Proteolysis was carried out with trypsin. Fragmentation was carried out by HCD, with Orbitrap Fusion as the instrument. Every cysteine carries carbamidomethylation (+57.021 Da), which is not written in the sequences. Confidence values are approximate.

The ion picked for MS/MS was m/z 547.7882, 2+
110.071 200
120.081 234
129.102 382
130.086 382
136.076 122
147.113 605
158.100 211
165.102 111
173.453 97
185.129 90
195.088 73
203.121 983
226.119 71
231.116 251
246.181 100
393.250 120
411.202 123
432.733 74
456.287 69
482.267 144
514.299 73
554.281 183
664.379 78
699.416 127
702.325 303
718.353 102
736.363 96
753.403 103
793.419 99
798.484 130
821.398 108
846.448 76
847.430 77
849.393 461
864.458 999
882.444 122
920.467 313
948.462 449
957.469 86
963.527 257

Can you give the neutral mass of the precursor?
1093.562 Da, where the mass equals 2 times (m/z − 1.00728).

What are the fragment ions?
y1 = 147.11, y2 = 246.18, y3 = 393.25, y5 = 664.38, y6 = 793.42, y7 = 864.46, y7^2 = 432.73, y8 = 963.53, y8^2 = 482.27, b2 = 231.12, b6 = 702.33, b7 = 849.39, b8 = 948.46, y1-H2O = 129.10, y1-NH3 = 130.09, y7-H2O = 846.45, y7-NH3 = 847.43, a2 = 203.12, a7 = 821.40, a8 = 920.47, F immonium = 120.08

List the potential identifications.
MVAERDFVK
How sure: 99%

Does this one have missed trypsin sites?
The chain stayed uncut after R5, which makes 1.

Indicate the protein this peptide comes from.
Methyl-accepting chemotaxis protein (SMUL_1608, A0AA86ANW8, Sulfurospirillum multivorans), residues 143 to 151.

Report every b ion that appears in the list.
b2, b6, b7 and b8.